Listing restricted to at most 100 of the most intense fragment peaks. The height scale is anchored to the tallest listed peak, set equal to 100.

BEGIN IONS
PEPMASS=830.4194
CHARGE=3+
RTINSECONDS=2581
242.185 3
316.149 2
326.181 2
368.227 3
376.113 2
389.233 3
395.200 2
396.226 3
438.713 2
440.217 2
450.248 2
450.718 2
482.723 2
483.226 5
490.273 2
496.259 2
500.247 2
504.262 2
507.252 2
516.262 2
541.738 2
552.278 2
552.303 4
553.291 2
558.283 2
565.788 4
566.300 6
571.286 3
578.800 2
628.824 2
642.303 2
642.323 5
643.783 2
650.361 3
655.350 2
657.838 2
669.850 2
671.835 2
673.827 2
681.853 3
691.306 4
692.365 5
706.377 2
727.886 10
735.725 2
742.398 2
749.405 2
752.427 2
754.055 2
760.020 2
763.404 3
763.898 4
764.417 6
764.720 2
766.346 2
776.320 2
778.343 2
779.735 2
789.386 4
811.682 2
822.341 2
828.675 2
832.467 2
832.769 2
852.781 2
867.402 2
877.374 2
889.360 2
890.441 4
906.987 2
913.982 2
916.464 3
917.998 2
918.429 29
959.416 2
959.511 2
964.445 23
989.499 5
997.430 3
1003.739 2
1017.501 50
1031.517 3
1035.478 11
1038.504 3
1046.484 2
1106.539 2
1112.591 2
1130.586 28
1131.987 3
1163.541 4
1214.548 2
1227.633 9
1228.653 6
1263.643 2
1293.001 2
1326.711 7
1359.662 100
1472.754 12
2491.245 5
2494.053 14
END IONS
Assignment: KAGEGGAAFEVLPVGAAPTMMDELK
Confidence: secure, 99%
Modifications: none
Elemental formula: C109H177N27O35S2
Theoretical neutral mass: 2488.2342 Da
Bonds covered: 16 of 24
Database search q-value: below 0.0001
Source protein: Oxacillin resistance-associated protein fmtC (CCNA_02127, A0A0H3C9V2)
Location: 344-368
Fragment assignments:
389.233 → y3
504.262 → y4
766.346 → y6
867.402 → y7
964.445 → y8
482.723 → y8++
1035.478 → y9
1106.539 → y10
1163.541 → y11
1359.662 → y13
1472.754 → y14
500.247 → b6
571.286 → b7
642.323 → b8
789.386 → b9
395.200 → b9++
918.429 → b10
1017.501 → b11
1130.586 → b12
565.788 → b12++
1227.633 → b13
1326.711 → b14
692.365 → b15++
727.886 → b16++
763.404 → b17++
242.185 → y2-H2O
671.835 → y13-NH3++
483.226 → b6-NH3
450.718 → b10-H2O++
1112.591 → b12-H2O
655.350 → b14-NH3++
890.441 → a10
989.499 → a11
396.226 → internal-PVGAA

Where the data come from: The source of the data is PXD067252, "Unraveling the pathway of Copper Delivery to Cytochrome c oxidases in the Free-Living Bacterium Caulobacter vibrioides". This one is from Caulobacter vibrioides NA1000. Recorded for this sample: strain: NA1000; material: whole cells. Enzyme used for proteolysis: trypsin. The instrument used was timsTOF Pro.